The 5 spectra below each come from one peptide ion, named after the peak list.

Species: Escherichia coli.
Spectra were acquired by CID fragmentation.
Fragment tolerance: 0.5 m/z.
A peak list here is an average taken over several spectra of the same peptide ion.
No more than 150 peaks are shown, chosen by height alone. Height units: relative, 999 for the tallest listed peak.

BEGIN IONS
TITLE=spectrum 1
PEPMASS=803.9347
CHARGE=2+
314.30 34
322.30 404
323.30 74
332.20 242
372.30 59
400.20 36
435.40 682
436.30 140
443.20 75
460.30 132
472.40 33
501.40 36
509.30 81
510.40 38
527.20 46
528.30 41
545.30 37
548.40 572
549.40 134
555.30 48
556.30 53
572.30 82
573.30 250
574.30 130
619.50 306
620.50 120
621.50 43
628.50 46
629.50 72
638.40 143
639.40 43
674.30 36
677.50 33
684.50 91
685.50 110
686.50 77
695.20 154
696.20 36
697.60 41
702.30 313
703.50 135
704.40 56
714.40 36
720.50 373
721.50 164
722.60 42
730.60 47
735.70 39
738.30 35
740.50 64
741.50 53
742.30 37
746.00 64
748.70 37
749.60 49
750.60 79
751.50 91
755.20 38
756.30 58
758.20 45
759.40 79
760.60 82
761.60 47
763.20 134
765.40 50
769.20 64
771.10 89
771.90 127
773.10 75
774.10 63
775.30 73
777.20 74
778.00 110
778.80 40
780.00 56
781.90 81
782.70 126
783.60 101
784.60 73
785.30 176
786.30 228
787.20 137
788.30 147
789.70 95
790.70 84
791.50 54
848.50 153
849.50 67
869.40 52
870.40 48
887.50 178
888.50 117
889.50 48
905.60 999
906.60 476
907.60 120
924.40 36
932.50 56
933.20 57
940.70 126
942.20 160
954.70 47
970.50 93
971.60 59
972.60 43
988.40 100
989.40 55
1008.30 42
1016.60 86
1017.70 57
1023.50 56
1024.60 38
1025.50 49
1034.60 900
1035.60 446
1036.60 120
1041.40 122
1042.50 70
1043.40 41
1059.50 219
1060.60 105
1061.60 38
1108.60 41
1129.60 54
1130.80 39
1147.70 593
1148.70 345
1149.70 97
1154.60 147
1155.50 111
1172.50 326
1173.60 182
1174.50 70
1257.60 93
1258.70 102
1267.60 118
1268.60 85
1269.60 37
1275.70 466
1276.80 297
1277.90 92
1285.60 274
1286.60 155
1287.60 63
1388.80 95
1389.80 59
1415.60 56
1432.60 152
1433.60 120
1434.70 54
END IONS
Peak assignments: 322.30 -> y_2 | 332.20 -> b_3 | 435.40 -> y_3 | 436.30 -> y_3 M+1 | 443.20 -> b_4-NH3 | 460.30 -> b_4 | 545.30 -> a_5 | 548.40 -> y_4 | 549.40 -> y_4 M+1 | 555.30 -> b_5-H2O | 556.30 -> b_5-NH3 | 573.30 -> b_5 | 619.50 -> y_5 | 620.50 -> y_5 M+1 | 638.40 -> y_11++ | 674.30 -> a_6 | 695.20 -> y_12++ | 702.30 -> b_6 | 720.50 -> y_6 | 721.50 -> y_6 M+1 | 759.40 -> b_7 | 848.50 -> y_7 | 849.50 -> y_7 M+1 | 869.40 -> b_8-H2O | 887.50 -> b_8 | 905.60 -> y_8 | 906.60 -> y_8 M+1 | 970.50 -> b_9-H2O | 988.40 -> b_9 | 989.40 -> b_9 M+1 | 1016.60 -> y_9-H2O | 1017.70 -> y_9-H2O M+1 | 1034.60 -> y_9 | 1035.60 -> y_9 M+1 | 1059.50 -> b_10 | 1060.60 -> b_10 M+1 | 1129.60 -> y_10-H2O | 1147.70 -> y_10 | 1148.70 -> y_10 M+1 | 1154.60 -> b_11-H2O | 1155.50 -> b_11-H2O M+1 | 1172.50 -> b_11 | 1173.60 -> b_11 M+1 | 1258.70 -> y_11-NH3 | 1275.70 -> y_11 | 1276.80 -> y_11 M+1 | 1285.60 -> b_12 | 1286.60 -> b_12 M+1 | 1388.80 -> y_12 | 1389.80 -> y_12 M+1
Match: M[+15.9949]ALQLEGQTALLFR [0.99]

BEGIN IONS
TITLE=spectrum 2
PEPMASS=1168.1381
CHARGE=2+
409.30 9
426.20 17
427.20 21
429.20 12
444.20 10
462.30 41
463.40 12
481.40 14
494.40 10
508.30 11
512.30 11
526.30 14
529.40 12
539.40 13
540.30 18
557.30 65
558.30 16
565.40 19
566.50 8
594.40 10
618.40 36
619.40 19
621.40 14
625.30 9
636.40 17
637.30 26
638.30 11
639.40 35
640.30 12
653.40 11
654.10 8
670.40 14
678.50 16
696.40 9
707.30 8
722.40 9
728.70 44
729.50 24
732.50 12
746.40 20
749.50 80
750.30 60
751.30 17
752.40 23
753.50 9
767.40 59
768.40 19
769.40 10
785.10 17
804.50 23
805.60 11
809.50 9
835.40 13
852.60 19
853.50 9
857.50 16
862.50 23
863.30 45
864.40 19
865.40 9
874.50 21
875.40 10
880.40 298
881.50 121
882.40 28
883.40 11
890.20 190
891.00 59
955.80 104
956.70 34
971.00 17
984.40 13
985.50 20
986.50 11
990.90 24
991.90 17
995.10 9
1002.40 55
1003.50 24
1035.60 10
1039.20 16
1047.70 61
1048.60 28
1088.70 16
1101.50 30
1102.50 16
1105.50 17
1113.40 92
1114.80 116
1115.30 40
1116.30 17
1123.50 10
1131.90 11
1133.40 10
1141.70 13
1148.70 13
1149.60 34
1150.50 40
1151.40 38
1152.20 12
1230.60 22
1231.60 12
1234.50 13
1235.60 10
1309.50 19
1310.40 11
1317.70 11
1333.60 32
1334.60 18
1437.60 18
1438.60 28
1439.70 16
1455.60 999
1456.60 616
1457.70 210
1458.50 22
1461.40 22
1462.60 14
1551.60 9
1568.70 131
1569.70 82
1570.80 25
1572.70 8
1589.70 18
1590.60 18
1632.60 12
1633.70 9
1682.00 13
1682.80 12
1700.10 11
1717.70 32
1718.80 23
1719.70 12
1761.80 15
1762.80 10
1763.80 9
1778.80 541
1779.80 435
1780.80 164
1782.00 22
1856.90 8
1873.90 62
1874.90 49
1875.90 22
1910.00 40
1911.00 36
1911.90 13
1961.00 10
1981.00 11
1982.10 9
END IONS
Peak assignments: 462.30 -> y_4 | 463.40 -> y_4 M+1 | 557.30 -> b_5 | 558.30 -> b_5 M+1 | 637.30 -> b_6-NH3 | 638.30 -> b_6-NH3 M+1 | 746.40 -> y_7 | 749.50 -> b_7-H2O | 767.40 -> b_7 | 768.40 -> b_7 M+1 | 862.50 -> b_8-H2O | 863.30 -> b_8-NH3 | 864.40 -> b_8-NH3 M+1 | 874.50 -> y_8 | 875.40 -> y_8 M+1 | 880.40 -> b_8 | 881.50 -> b_8 M+1 | 890.20 -> y_16++ | 955.80 -> y_17++ | 985.50 -> y_9-NH3 | 986.50 -> y_9-NH3 M+1 | 990.90 -> y_18++ | 1002.40 -> y_9 | 1003.50 -> y_9 M+1 | 1047.70 -> y_19++ | 1101.50 -> y_10 | 1102.50 -> y_10 M+1 | 1230.60 -> y_11 | 1231.60 -> y_11 M+1 | 1333.60 -> b_12 | 1334.60 -> b_12 M+1 | 1438.60 -> y_13-NH3 | 1439.70 -> y_13-NH3 M+1 | 1455.60 -> y_13 | 1456.60 -> y_13 M+1 | 1568.70 -> y_14 | 1569.70 -> y_14 M+1 | 1717.70 -> b_15 | 1718.80 -> b_15 M+1 | 1778.80 -> y_16 | 1779.80 -> y_16 M+1 | 1873.90 -> b_17 | 1874.90 -> b_17 M+1 | 1910.00 -> y_17 | 1911.00 -> y_17 M+1
Match: LQLAMPLLPQEVQQQGVSVEK [0.99]

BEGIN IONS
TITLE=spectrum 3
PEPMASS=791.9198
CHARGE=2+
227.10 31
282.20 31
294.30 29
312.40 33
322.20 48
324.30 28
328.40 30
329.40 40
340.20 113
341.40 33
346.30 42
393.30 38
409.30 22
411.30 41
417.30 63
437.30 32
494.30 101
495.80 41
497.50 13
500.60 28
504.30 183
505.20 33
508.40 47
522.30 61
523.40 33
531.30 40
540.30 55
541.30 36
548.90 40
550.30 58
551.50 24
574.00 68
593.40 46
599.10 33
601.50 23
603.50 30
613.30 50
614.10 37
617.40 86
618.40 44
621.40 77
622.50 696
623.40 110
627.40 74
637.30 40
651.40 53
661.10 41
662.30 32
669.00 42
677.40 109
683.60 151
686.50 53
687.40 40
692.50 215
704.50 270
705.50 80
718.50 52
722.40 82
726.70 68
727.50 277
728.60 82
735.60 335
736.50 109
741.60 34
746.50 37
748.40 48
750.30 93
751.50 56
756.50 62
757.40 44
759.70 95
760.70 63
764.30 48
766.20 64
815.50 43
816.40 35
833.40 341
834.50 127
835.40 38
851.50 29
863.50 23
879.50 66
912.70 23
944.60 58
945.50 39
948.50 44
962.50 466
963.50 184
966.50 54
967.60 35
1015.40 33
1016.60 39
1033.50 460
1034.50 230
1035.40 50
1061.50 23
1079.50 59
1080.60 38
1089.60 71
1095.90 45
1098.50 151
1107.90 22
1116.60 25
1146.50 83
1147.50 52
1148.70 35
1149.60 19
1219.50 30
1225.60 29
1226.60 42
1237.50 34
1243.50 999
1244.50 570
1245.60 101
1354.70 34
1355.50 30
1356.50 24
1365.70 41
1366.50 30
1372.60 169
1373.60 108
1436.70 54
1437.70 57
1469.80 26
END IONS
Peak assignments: 322.20 -> b_3-H2O | 340.20 -> b_3 | 346.30 -> y_3 | 409.30 -> a_4 | 437.30 -> b_4 | 504.30 -> y_5 | 505.20 -> y_5 M+1 | 522.30 -> a_5 | 550.30 -> b_5 | 593.40 -> a_6 | 617.40 -> y_6 | 618.40 -> y_6 M+1 | 621.40 -> b_6 | 622.50 -> y_12++ | 704.50 -> y_7 | 705.50 -> y_7 M+1 | 722.40 -> a_7 | 735.60 -> y_14++ | 750.30 -> b_7 | 815.50 -> y_8-H2O | 833.40 -> y_8 | 834.50 -> y_8 M+1 | 879.50 -> b_8 | 948.50 -> b_9-H2O | 962.50 -> y_9 | 963.50 -> y_9 M+1 | 966.50 -> b_9 | 967.60 -> b_9 M+1 | 1033.50 -> y_10 | 1034.50 -> y_10 M+1 | 1061.50 -> b_10-H2O | 1079.50 -> b_10 | 1080.60 -> b_10 M+1 | 1146.50 -> y_11 | 1147.50 -> y_11 M+1 | 1225.60 -> y_12-H2O | 1226.60 -> y_12-NH3 | 1243.50 -> y_12 | 1244.50 -> y_12 M+1 | 1354.70 -> y_13-H2O | 1355.50 -> y_13-H2O M+1 | 1365.70 -> b_13 | 1366.50 -> b_13 M+1 | 1372.60 -> y_13 | 1373.60 -> y_13 M+1 | 1436.70 -> b_14 | 1437.70 -> b_14 M+1 | 1469.80 -> y_14
Match: LPEPLAEESLSAQAK [0.99]

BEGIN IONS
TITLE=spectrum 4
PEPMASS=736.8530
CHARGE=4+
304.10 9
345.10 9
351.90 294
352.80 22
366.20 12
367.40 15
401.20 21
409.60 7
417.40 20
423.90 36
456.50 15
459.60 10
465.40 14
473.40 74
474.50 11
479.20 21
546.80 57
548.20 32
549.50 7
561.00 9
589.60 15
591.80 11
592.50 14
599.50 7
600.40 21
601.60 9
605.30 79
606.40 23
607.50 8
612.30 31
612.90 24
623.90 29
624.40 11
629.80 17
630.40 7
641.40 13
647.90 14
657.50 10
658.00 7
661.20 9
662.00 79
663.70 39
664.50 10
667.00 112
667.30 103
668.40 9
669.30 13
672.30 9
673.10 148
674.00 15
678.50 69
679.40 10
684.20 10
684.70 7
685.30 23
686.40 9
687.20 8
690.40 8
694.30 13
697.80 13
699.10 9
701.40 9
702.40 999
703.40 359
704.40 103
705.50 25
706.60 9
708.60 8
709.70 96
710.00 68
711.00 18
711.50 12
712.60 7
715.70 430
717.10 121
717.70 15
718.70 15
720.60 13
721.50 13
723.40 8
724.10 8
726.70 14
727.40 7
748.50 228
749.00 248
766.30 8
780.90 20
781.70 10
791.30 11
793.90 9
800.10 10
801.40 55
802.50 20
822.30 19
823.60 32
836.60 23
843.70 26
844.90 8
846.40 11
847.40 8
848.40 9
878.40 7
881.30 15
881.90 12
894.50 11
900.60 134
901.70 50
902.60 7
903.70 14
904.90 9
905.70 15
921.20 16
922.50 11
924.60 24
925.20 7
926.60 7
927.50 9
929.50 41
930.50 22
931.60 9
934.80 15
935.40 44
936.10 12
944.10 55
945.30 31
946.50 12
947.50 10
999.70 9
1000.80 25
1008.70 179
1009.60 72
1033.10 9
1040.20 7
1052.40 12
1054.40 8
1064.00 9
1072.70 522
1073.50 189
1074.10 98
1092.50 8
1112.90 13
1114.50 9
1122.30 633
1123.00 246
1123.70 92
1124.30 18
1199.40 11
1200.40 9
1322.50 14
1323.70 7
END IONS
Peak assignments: 351.90 -> y_6++ | 401.20 -> y_7++ | 473.40 -> b_7++ | 546.80 -> b_8++ | 548.20 -> y_4 | 605.30 -> y_5 | 606.40 -> y_5 M+1 | 685.30 -> y_6-NH3 | 686.40 -> y_6-NH3 M+1 | 702.40 -> y_6 | 703.40 -> y_6 M+1 | 715.70 -> b_17+++ | 748.50 -> b_18+++ | 801.40 -> y_7 | 802.50 -> y_7 M+1 | 836.60 -> b_13++ | 900.60 -> b_14++ | 929.50 -> y_8 | 930.50 -> y_8 M+1 | 944.10 -> b_15++ | 1000.80 -> y_17++ | 1008.70 -> b_16++ | 1072.70 -> b_17++ | 1122.30 -> b_18++
Match: M[+15.9949]RHYEIVFMVHPDQSEQVPGMIER [0.98]

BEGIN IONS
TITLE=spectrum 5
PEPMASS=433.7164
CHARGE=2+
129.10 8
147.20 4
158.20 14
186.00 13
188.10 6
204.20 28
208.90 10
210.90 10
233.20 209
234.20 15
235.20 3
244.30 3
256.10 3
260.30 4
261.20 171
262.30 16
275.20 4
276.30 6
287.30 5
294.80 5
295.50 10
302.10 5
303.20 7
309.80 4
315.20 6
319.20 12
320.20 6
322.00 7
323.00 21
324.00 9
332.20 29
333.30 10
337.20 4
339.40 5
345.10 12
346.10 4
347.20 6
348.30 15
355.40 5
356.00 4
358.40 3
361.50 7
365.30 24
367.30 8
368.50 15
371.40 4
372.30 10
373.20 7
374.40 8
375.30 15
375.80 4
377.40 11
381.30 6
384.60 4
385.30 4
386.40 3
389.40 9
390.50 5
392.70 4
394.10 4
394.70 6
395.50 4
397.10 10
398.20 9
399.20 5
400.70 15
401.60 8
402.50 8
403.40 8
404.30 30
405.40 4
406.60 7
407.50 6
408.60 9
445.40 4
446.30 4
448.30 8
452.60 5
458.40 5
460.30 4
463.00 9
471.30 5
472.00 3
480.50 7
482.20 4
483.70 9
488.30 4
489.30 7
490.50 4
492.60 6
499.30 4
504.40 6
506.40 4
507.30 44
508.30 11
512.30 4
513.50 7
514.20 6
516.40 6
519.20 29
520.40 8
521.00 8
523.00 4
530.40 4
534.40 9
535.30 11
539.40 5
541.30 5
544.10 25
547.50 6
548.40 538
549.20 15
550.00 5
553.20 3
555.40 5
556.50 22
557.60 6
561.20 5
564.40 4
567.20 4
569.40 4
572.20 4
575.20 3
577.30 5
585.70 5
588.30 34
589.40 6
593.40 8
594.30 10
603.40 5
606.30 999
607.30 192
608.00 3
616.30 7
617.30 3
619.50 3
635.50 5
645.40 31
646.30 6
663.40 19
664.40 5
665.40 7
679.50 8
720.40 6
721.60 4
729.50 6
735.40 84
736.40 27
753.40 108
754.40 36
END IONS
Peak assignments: 204.20 -> y_2 | 233.20 -> a_2 | 261.20 -> b_2 | 404.30 -> y_4 | 405.40 -> y_4 M+1 | 519.20 -> y_5 | 588.30 -> y_6-H2O | 589.40 -> y_6-H2O M+1 | 606.30 -> y_6 | 607.30 -> y_6 M+1 | 645.40 -> b_6-H2O | 646.30 -> b_6-H2O M+1 | 735.40 -> y_7-H2O | 753.40 -> y_7 | 754.40 -> y_7 M+1
Match: IFSDAEGK [0.99]